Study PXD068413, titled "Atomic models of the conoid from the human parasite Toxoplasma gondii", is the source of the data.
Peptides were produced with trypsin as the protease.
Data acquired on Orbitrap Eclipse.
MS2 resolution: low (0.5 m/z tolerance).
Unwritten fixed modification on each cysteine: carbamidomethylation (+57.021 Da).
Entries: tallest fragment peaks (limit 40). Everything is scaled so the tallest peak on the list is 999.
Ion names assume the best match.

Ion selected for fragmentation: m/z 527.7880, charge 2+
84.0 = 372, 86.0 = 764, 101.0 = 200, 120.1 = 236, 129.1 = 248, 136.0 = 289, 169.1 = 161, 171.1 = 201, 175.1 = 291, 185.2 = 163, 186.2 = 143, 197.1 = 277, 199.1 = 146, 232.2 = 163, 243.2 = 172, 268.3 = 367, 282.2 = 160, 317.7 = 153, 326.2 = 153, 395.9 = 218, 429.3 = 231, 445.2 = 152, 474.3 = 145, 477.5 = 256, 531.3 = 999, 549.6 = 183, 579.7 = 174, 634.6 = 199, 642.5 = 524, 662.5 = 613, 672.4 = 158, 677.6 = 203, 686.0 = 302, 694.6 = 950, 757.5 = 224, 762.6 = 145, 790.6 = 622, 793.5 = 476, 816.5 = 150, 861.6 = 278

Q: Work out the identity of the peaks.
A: 175.1 is y1 | 474.3 is y3 | 642.5 is y5 | 757.5 is y6 | 477.5 is y8++ | 199.1 is b2 | 694.6 is b7 | 171.1 is a2 | 86.0 is imm L/I

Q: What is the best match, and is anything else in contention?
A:
1) TPVDPALWR (99%)

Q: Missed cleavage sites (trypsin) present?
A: The peptide contains none.

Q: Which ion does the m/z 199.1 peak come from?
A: For m/z 199.1, the assignment is b2: the first 2 residues (TP), charge 1+.